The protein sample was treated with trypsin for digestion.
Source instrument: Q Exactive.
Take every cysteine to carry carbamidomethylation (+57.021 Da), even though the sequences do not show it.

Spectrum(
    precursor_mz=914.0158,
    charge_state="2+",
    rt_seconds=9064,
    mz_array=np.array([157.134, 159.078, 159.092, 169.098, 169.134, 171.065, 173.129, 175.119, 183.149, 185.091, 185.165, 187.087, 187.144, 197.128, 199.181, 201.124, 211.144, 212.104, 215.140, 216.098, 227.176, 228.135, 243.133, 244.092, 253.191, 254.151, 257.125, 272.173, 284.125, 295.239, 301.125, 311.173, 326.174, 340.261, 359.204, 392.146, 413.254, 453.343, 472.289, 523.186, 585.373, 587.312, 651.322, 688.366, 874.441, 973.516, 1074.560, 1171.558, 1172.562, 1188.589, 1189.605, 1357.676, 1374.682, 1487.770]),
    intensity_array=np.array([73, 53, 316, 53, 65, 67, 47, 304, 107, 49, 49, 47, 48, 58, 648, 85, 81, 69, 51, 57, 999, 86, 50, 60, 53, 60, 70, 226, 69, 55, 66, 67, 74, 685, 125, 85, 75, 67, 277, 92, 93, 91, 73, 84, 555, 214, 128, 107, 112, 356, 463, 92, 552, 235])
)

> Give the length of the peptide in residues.
A total of 15 residues.

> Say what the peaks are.
175.12 = y1, 272.17 = y2, 359.20 = y3, 472.29 = y4, 587.31 = y5, 688.37 = y6, 874.44 = y7, 973.52 = y8, 1074.56 = y9, 1188.59 = y10, 1374.68 = y11, 1487.77 = y12, 227.18 = b2, 340.26 = b3, 453.34 = b4, 199.18 = a2, 173.13 = int TV-CO, 185.09 = int SP, 201.12 = int TV, 216.10 = int NT, 413.25 = int LLW, 159.09 = immonium W

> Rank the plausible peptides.
IILLWNTVWTDISPR
Confidence: 0.99
Competing matches: none found

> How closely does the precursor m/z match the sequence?
m/z calculated: 914.0118. Resulting error: +4.4 ppm.

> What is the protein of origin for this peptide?
Uncharacterized protein (THAPSDRAFT_2311, B8BU02, Thalassiosira pseudonana), residues 388 to 402.

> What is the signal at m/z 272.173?
You are looking at y2 at m/z 272.173, which corresponds to the last 2 residues (PR), charge 1+.